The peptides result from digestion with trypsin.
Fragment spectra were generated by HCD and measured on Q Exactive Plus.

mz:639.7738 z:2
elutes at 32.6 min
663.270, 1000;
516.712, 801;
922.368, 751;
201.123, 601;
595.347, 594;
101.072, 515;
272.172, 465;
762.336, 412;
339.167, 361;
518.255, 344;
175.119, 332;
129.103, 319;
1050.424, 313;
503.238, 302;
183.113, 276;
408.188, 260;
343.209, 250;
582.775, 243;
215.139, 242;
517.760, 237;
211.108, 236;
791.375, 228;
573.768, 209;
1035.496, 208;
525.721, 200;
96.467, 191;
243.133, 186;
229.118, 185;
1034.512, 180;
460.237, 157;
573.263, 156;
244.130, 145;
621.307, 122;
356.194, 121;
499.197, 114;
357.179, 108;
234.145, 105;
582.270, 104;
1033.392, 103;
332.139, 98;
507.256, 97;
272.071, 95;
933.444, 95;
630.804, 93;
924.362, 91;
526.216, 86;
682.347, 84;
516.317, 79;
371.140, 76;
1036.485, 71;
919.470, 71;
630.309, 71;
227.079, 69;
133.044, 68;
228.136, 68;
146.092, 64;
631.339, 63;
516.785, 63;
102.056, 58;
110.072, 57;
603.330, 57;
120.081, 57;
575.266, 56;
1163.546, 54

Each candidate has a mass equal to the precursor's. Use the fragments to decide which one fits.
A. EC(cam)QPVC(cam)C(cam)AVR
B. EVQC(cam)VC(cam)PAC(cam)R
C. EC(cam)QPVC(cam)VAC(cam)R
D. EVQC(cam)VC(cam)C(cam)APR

It's D: EVQC(cam)VC(cam)C(cam)APR. Ion matches (b and y): 1 for A, 10 for B, 1 for C and 12 for D.

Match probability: 0.99
Annotation: Q immonium at 101.072; a1 at 102.056; C(cam) immonium at 133.044; y1 at 175.119; a2 at 201.123; b2-H2O at 211.108; int. VQ at 228.136; b2 at 229.118; y2 at 272.172; y5++ at 332.139; b3-H2O at 339.167; y3 at 343.209; b3 at 357.179; b4-H2O at 499.197; y4 at 503.238; y8++ at 525.721; y5 at 663.270; y6 at 762.336; y7 at 922.368; y8-NH3 at 1033.392; y8 at 1050.424